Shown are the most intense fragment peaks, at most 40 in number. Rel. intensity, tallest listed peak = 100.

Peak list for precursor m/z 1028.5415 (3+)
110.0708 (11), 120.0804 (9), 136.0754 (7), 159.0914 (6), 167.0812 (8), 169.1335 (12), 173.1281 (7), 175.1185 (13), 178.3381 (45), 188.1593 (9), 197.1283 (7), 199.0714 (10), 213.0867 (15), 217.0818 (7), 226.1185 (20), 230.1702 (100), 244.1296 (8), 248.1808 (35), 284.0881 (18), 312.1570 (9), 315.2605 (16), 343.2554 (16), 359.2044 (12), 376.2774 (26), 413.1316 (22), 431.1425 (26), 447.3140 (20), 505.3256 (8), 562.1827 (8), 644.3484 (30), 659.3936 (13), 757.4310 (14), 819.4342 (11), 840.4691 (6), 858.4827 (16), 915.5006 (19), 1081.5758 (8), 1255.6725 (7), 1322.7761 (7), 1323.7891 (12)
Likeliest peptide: [+229.1629]-LEGDLTGPSVGVEVPDVELEC[+57.0215]PDAK[+229.1629], probability 90%
Formula: C128[13C]8H221N29[15N]2O47S
Error: +7.8 ppm
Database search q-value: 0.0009
Assignments:
226.1185	internal SVG-H2O
230.1702	tag ion
244.1296	internal SVG
312.1570	internal VPD
315.2605	a1+
343.2554	b1+
376.2774	y1+
447.3140	y2+
644.3484	b4+
659.3936	y4+
757.4310	b5+
840.4691	b6-H2O+
858.4827	b6+
915.5006	b7+
1081.5758	b9-H2O+
1255.6725	b11+

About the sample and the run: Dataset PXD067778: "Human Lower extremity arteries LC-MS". Derived from Homo sapiens. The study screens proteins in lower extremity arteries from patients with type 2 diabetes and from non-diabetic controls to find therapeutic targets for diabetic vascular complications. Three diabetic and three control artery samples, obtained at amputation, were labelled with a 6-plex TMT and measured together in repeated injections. Conditions of this sample: material: lower extremity artery. The protein sample was treated with trypsin for digestion. Instrument: TripleTOF 5600 (fragmentation by HCD).